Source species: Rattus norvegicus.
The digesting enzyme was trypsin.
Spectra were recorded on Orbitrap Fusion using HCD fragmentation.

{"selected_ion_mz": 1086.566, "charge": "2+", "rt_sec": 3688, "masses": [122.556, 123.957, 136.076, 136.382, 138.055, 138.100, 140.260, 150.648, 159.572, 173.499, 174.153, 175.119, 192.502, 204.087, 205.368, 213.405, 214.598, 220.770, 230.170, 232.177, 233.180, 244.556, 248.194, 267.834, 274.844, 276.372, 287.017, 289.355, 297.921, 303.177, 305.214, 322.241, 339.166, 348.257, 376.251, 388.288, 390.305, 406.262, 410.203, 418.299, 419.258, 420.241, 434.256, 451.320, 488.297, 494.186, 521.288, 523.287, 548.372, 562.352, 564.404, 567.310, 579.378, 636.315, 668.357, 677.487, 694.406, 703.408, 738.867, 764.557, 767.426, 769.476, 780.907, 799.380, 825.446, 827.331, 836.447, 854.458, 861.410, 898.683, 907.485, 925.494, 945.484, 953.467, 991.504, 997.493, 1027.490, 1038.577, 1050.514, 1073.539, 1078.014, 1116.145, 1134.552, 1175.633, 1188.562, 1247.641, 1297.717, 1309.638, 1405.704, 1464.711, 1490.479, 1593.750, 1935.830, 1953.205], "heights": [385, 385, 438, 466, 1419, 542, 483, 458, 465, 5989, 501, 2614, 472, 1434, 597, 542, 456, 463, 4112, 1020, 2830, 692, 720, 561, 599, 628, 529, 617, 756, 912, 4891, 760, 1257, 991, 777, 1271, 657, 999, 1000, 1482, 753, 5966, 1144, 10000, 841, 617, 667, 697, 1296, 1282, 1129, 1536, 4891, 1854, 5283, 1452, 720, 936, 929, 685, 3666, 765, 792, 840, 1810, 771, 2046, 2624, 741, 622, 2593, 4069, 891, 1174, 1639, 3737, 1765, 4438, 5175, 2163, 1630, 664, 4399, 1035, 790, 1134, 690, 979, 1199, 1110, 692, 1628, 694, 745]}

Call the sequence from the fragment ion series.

The 2+ precursor at m/z 1086.566 corresponds to a neutral mass of 2171.117 Da.

y ions in order from the C-terminus, measured from water plus a proton (19.018):
y1 451.320: +432.302 = K(+304.21)
y2 579.378: +128.058 = Q
y3 694.406: +115.028 = D
y4 825.446: +131.040 = M
y6 997.493: +172.047 = a gap (could be D + G, in either order)
y7 1134.552: +137.059 = H
y8 1247.641: +113.089 = L/I
y10 1405.704: +158.063 = a gap (could be A + S, or G + T, in either order)
MH+ - last y ion: 766.42 = a gap, left open

Take a proton (1.007) as the start and read the b series from the N-terminus:
b1 420.241: +419.234 = D with the terminal +304.21
b2 567.310: +147.069 = F
b3 668.357: +101.047 = T
b4 767.426: +99.069 = V
b5 854.458: +87.032 = S
b6 925.494: +71.036 = A
b7 1038.577: +113.083 = L/I
b8 1175.633: +137.056 = H
b? 1593.750: +418.117 = a gap, left open
(MH+ - H2O) less the final b ion: 560.36 = a gap (could be K(+304.21) + Q, in either order)

Putting the steps together: [+304.2071]-DFTVSALH(172.047 Da)MDQK[+304.2071]. This is not a full sequence. L is written for L/I.

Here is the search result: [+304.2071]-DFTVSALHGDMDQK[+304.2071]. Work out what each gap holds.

GD weighs 172.048, for the gap of 172.047.
Calculated mass 2171.118 Da; observed 2171.117 Da.

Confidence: high
Ions assigned: whole tag = 305.214 | b1 = 420.241 | y1 = 451.320 | y2-NH3 = 562.352 | b2 = 567.310 | y2 = 579.378 | b3 = 668.357 | y3 = 694.406 | b4 = 767.426 | y4 = 825.446 | b5-H2O = 836.447 | b5 = 854.458 | b13(2+) = 861.410 | b6-H2O = 907.485 | b6 = 925.494 | y6 = 997.493 | b7 = 1038.577 | y7 = 1134.552 | b8 = 1175.633 | y8 = 1247.641 | y10 = 1405.704 | b12 = 1593.750